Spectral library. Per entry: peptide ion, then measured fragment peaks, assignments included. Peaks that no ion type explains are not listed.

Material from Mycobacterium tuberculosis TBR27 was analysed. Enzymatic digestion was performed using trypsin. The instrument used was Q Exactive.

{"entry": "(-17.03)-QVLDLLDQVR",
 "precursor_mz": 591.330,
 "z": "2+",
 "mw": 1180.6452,
 "masses": [158.092, 175.119, 183.113, 201.123, 211.108, 229.118, 244.092, 257.161, 274.187, 296.196, 324.192, 342.201, 357.176, 384.234, 385.219, 402.246, 411.224, 439.218, 499.260, 500.249, 517.272, 524.306, 552.301, 613.331, 630.356, 743.440, 840.451, 858.466, 971.552],
 "heights": [269, 2360, 1840, 1719, 462, 5444, 500, 526, 963, 1331, 2927, 746, 399, 374, 540, 4656, 803, 6494, 143, 474, 8276, 433, 503, 340, 10000, 4609, 413, 3818, 265],
 "ann": ["y1-NH3", "y1", "a2", "internal LD-CO", "b2", "internal LD", "internal DQ", "y2-NH3", "y2", "a3", "b3", "internal LDL", "internal LDQ", "y3-H2O", "y3-NH3", "y3", "a4", "b4", "y4-H2O", "y4-NH3", "y4", "a5", "b5", "y5-NH3", "y5", "y6", "y7-H2O", "y7", "y8"]}
Probability: 99%

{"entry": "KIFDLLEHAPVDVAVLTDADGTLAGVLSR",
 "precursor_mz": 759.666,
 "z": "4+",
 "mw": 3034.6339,
 "masses": [120.081, 141.102, 169.097, 175.118, 197.129, 262.150, 312.154, 375.235, 474.303, 498.776, 531.326, 602.361, 689.867, 715.442, 739.405, 774.927, 775.424, 824.458, 824.957, 873.510, 988.540],
 "heights": [2581, 1300, 1119, 1697, 671, 1189, 1676, 1681, 934, 1102, 8452, 10000, 3247, 2778, 3840, 7583, 9526, 5088, 6724, 2815, 2485],
 "ann": ["immonium F", "internal AP-CO", "internal AP", "y1", "internal PV", "y2", "internal PVD", "y3", "y4", "b8++", "y5", "y6", "b12++", "y7", "b13++", "b14++", "b14++ isotope", "b15++", "b15++ isotope", "y9", "y10"]}
Probability: 99%

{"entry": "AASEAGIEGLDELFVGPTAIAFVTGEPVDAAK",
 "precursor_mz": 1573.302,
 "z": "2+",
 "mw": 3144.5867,
 "masses": [288.120, 289.187, 312.155, 341.144, 359.157, 371.190, 383.192, 404.213, 454.230, 469.202, 487.214, 582.281, 600.336, 887.444, 899.441, 986.512, 1133.588, 1204.617, 1317.701, 1586.837, 1643.863, 1742.939, 1889.978],
 "heights": [1185, 1910, 1771, 394, 458, 425, 1636, 2094, 638, 671, 638, 480, 10000, 4971, 479, 2463, 2673, 2441, 560, 1450, 5205, 1548, 1643],
 "ann": ["internal ASE", "y3", "internal PVD", "b4-H2O", "b4", "internal EAGI", "internal GEPV", "y4", "internal PVDAA", "b6-H2O", "b6", "b7-H2O", "y6", "y9", "b10", "y10", "y11", "y12", "y13", "y16", "y17", "y18", "y19"]}
Probability: 99%

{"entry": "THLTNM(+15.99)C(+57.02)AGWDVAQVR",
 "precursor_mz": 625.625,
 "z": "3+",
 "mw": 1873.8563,
 "masses": [159.092, 175.119, 228.134, 239.114, 244.108, 274.187, 286.139, 352.199, 357.666, 402.246, 473.283, 567.289, 572.351, 687.378, 714.323, 873.458, 930.478, 1001.517],
 "heights": [5283, 3618, 1217, 2671, 1368, 1163, 1348, 1597, 2612, 1354, 6875, 2397, 7729, 10000, 2272, 2771, 7900, 1581],
 "ann": ["immonium W", "y1", "internal QV", "b2", "internal GW", "y2", "internal DVA", "b3", "b6++", "y3", "y4", "b5", "y5", "y6", "b6", "y7", "y8", "y9"]}
Probability: 99%